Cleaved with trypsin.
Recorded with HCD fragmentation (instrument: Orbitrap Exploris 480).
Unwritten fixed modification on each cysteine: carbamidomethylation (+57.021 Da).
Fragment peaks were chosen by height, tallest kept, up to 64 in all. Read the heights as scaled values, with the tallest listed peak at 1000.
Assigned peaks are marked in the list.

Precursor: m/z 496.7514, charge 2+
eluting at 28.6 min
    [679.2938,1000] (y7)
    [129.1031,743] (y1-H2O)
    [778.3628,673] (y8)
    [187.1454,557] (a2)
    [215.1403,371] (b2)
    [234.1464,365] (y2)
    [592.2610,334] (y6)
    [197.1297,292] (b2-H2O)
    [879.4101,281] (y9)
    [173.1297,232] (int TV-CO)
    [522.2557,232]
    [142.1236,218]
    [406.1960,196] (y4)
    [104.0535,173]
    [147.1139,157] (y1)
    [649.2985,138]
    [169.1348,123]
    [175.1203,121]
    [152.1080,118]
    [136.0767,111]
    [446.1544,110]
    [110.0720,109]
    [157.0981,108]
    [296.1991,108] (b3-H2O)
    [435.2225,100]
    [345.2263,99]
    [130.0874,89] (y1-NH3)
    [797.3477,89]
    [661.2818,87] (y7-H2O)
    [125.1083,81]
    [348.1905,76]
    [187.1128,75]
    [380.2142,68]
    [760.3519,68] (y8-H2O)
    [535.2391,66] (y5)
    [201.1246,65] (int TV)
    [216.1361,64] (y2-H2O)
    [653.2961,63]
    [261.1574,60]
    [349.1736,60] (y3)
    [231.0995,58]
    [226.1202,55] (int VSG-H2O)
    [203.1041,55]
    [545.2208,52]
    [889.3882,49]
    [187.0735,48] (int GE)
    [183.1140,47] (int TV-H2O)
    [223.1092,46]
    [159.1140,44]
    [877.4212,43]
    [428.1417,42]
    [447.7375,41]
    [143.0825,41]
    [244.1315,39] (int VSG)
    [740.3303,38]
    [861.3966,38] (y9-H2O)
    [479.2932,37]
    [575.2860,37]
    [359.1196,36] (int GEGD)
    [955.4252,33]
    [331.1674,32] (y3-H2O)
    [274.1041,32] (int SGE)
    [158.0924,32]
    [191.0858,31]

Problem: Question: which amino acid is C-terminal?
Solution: K, lysine.

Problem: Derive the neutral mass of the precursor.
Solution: Neutral mass = 2 × (m/z − 1.00728) = 991.488 Da.

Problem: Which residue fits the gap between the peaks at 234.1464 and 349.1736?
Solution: The gap comes to 115.0272. The residue that fits is aspartate (D), residue mass 115.0269.

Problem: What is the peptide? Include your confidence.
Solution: LTVSGEGDSK
P(correct): 0.99

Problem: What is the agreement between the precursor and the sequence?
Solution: The deviation from the calculated m/z of 496.7484 is +6.1 ppm.

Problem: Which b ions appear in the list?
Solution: b2.

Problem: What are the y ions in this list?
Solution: y1, y2, y3, y4, y5, y6, y7, y8 and y9.